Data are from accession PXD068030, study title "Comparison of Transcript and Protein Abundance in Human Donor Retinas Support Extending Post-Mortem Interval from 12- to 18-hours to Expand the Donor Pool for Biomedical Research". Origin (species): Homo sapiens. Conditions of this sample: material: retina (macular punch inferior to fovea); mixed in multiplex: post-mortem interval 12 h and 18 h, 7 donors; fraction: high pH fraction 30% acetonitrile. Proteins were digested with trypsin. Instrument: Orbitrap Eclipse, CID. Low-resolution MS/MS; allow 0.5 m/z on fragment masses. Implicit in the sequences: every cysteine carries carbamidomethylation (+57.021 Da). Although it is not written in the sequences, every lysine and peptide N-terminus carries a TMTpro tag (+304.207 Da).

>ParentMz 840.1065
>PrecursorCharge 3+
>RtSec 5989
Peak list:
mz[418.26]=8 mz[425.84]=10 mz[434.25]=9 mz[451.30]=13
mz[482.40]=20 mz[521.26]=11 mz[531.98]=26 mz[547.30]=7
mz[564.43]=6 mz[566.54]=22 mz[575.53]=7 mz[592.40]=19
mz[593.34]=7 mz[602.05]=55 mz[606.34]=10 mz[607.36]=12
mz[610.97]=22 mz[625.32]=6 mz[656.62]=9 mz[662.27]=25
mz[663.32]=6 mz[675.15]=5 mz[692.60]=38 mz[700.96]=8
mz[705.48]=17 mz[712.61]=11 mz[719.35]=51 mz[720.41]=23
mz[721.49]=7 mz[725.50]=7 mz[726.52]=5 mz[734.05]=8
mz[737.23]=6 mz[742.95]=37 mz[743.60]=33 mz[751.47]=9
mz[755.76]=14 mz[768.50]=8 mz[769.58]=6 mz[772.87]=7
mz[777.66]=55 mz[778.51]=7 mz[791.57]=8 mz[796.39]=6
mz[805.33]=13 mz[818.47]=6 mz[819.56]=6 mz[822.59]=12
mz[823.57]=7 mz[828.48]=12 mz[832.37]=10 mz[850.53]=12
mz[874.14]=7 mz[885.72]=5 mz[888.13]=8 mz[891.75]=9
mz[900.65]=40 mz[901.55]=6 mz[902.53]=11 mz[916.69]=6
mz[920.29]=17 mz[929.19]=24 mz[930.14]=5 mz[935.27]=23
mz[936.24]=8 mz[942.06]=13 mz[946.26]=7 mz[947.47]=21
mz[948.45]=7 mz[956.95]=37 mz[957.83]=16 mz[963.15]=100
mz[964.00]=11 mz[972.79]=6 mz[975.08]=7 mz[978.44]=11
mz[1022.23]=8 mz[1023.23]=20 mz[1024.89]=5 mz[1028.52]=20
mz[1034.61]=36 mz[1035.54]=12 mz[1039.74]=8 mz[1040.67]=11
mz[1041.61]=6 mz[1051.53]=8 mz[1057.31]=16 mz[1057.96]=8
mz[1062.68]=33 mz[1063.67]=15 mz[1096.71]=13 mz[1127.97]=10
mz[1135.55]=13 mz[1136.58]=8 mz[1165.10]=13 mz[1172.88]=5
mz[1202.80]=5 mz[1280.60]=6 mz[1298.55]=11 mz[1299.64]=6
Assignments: y3+ = 418.26 | y4+ = 547.30 | y5+ = 662.27 | y6+ = 719.35 | y7+ = 832.37 | y8+ = 947.47 | y9+ = 1034.61 | y10+ = 1135.55 | y11+ = 1298.55 | y19++ = 1057.96 | b4+ = 751.47 | b5+ = 850.53 | b7+ = 1062.68 | b10++ = 692.60 | b11++ = 742.95 | b14++ = 900.65 | b15++ = 929.19 | y11-H2O+ = 1280.60 | b9-H2O+ = 1202.80 | b11-H2O++ = 734.05 | b12-H2O++ = 777.66 | a5+ = 822.59 | y5+ M+1 = 663.32 | y6+ M+1 = 720.41 | y8+ M+1 = 948.45 | y9+ M+1 = 1035.54 | b7+ M+1 = 1063.67 | y10+ M+1 = 1136.58 | y11+ M+1 = 1299.64
Peptide candidates:
1) VYAIVLVSAYTSDLGDENER | 0.99
PTMs: only the fixed ones; Calculated mass: 2517.2923 Da; Matched intensity: 37%; Taxon: Homo sapiens